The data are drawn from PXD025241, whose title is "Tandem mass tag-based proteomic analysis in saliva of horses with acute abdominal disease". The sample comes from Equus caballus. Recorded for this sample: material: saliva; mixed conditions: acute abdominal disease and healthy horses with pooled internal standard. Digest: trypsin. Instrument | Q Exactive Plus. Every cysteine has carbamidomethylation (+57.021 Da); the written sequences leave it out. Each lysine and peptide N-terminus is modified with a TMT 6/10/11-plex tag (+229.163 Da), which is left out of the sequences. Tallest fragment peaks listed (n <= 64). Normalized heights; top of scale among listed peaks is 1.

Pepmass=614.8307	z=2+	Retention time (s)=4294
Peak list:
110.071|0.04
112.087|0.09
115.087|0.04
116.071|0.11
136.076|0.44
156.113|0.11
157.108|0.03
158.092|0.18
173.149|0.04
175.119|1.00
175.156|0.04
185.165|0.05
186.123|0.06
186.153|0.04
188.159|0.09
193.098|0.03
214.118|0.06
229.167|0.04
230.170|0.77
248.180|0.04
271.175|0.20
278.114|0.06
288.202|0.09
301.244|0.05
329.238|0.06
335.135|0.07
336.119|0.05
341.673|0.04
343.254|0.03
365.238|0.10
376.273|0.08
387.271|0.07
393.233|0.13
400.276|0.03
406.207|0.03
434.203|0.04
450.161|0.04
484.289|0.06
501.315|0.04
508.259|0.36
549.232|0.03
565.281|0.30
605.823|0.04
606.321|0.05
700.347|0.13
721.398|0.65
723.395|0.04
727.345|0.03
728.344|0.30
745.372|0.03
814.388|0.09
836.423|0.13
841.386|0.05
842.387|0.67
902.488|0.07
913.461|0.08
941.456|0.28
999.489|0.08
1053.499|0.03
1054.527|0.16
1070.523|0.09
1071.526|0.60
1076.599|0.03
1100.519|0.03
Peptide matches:
1. YDGYNVLR, near certain
Molecular formula: C53[13C]4H86N13[15N]O16; Intensity explained: 75%; Cleavages seen: 7 of 7
Annotated peaks:
175.12: y1 +R
288.20: y2 +L
387.27: y3 +V
501.32: y4 +N
721.40: y6 +GY
836.42: y7 +D
393.23: b1 +Y
508.26: b2 +D
565.28: b3 +G
728.34: b4 +Y
842.39: b5 +N
941.46: b6 +V
157.11: y1-H2O
158.09: y1-NH3
271.18: y2-NH3
484.29: y4-NH3
365.24: a1
700.35: a4
814.39: a5
913.46: a6
605.82: precursor-H2O^2
606.32: precursor-NH3^2
186.12: internal-NV-CO
214.12: internal-NV
278.11: internal-YN
335.14: internal-GYN
336.12: internal-DGY
434.20: internal-GYNV
450.16: internal-DGYN
112.09: Imm-R-NH3
136.08: Imm-Y
230.17: tag ion